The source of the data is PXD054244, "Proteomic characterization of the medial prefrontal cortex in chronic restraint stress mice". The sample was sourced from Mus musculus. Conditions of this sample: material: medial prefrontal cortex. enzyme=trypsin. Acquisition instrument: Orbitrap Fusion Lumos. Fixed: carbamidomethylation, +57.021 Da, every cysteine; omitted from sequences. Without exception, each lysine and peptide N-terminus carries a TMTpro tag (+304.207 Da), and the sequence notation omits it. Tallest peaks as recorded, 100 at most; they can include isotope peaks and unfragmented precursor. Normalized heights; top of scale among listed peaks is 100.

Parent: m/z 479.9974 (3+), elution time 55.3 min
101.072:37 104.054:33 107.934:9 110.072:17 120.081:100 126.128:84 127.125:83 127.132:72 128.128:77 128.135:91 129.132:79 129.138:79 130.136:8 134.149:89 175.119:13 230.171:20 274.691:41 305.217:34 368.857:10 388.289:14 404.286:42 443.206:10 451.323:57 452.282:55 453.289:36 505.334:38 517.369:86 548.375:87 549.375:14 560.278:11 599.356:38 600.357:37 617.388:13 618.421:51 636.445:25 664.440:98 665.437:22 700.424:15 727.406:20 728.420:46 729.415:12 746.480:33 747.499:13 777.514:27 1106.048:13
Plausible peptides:
1. VLFLIPK (almost certain, 99%)
Chemical formula: C59[13C]14H122N10[15N]4O14
Calculated monoisotopic mass: 1436.9616 Da
Intensity explained: 69%
Backbone bonds with an ion: 6 of 6
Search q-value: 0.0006
Measured neutral mass: 1436.970 Da
Order not fixed by the main ion series: none
Assigned peaks: immonium F at 120.081 | b3 at 664.440 | tag reporter at 128.135 | tag reporter at 134.149 | y2 at 548.375 | b2 at 517.369 | tag reporter at 126.128 | tag reporter at 127.125 | tag reporter at 129.132 | tag reporter at 129.138 | tag reporter at 128.128 | tag reporter at 127.132 | y1 at 451.323 | b1 at 404.286 | y2 2+ at 274.691 | tag ion at 305.217 | b4 at 777.514 | a3 at 636.445 | b3 iso1 at 665.437 | y2 iso1 at 549.375 | tag reporter at 130.136